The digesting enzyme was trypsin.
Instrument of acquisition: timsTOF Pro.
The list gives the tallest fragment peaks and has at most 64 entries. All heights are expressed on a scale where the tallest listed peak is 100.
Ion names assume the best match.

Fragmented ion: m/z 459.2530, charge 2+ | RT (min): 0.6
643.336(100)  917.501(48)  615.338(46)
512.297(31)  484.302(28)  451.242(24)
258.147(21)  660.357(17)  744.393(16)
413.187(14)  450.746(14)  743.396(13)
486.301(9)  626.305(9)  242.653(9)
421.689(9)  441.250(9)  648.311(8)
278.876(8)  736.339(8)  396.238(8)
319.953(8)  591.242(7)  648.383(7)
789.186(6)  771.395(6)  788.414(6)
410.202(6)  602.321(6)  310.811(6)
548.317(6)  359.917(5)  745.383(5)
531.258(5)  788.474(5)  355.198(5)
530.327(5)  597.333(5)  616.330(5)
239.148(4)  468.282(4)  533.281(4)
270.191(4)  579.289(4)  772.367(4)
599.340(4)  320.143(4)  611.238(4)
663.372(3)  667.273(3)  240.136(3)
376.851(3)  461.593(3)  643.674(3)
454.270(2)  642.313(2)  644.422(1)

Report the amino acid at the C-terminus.
K = lysine.

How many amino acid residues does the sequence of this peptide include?
The peptide has 8 residues.

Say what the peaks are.
258.15: y2-NH3
270.19: b2
441.25: b4
450.75: prec-NH3++
484.30: a5
512.30: b5
615.34: a6
626.31: b6-NH3
643.34: b6
648.31: y6
743.40: a7
771.40: b7
917.50: prec

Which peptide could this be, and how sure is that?
IRGNAMQK
Confidence in the match: very high, 98%

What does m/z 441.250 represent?
mz=441.250; ion=b4; description=the first 4 residues (IRGN), charge 1+

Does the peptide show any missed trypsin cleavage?
1, namely after R2.